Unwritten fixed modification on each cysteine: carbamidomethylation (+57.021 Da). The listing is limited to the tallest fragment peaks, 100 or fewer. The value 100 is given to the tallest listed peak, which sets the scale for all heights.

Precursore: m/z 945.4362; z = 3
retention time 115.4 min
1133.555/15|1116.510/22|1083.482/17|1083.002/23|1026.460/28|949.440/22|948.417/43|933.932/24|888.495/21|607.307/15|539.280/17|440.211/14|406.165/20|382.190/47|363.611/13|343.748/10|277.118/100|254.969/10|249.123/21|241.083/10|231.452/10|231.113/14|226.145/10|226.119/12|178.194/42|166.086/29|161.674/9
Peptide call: LMHPQPEDPAKESYQDANLVFEEF - 90%
Modifications: none | Molecular formula: C127H184N30O42S | Theoretical neutral mass: 2833.2905 Da | Precursor mass error: -1.3 ppm | Backbone bonds with an ion: 9 of 23 | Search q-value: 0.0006 | Organism: Homo sapiens | Measured neutral mass: 2833.287 Da | Cleavage: one end was not made by the enzyme
Matched peaks:
- y1, 166.086
- internal-PQ, 226.119
- y2-18, 277.118
- b3, 382.190
- y3-18, 406.165
- b5, 607.307
- b16^2+, 933.932
- b8, 948.417
- b18^2+, 1026.460
- b19^2+, 1083.002
- y9, 1083.482
- b10, 1116.510

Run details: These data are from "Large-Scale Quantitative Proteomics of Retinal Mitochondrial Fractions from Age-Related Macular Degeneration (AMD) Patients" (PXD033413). The biological material was derived from Homo sapiens. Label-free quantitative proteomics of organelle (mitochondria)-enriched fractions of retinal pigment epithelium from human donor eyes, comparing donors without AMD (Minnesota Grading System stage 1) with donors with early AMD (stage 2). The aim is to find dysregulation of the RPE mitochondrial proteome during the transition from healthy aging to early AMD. Sample details: material: retinal pigment epithelium, organelle-enriched fraction; clinical group: no AMD (Minnesota Grading System stage 1). The digest was prepared with trypsin. Mass spectrometer: Orbitrap Fusion Lumos.